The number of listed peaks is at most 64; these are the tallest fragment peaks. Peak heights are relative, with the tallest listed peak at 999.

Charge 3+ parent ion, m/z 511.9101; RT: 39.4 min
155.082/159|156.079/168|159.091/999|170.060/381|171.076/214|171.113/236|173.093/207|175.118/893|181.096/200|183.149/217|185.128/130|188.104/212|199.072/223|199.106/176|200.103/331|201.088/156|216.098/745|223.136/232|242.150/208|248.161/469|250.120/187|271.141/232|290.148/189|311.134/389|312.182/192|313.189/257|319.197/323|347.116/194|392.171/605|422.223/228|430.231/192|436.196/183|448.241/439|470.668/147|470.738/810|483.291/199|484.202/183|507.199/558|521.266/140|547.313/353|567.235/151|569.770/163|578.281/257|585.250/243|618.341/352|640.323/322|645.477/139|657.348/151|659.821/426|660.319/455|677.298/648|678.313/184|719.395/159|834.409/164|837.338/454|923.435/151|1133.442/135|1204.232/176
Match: TNYNTPWPDNRR
Chance of being right: 0.99
Also possible: none found
Calculated monoisotopic mass: 1532.7120 Da
Precursor error: -2.3 ppm
Intensity explained: 37%
Backbone bonds with an ion: 8 of 11
Protein match: NADPH-dependent 7-cyano-7-deazaguanine reductase (queF, Q1LRI7)
Residues whose order the peaks leave open: T1-N2, P8-D9, N10-R11
Peak identities: 159.09 (imm W) | 175.12 (y1) | 470.74 (y7++) | 216.10 (b2) | 660.32 (y10++ iso1) | 659.82 (y10++) | 640.32 (y5-NH3) | 578.28 (y9++) | 223.14 (y3++) | 422.22 (y6++) | 199.07 (b2-NH3) | 188.10 (a2) | 569.77 (y9-NH3++) | 657.35 (y5) | 923.44 (y7-NH3) | 521.27 (y8++)

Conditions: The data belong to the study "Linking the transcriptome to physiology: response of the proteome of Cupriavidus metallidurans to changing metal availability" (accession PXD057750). The sample originates from Cupriavidus metallidurans CH34. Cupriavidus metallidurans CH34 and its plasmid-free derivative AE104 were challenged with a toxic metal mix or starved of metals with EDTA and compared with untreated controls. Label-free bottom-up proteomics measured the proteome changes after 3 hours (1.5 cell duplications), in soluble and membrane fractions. Recorded for this sample: medium: Tris-buffered mineral salt medium with sodium gluconate. The proteins had been digested by trypsin. Instrument: Orbitrap Exploris 480, HCD.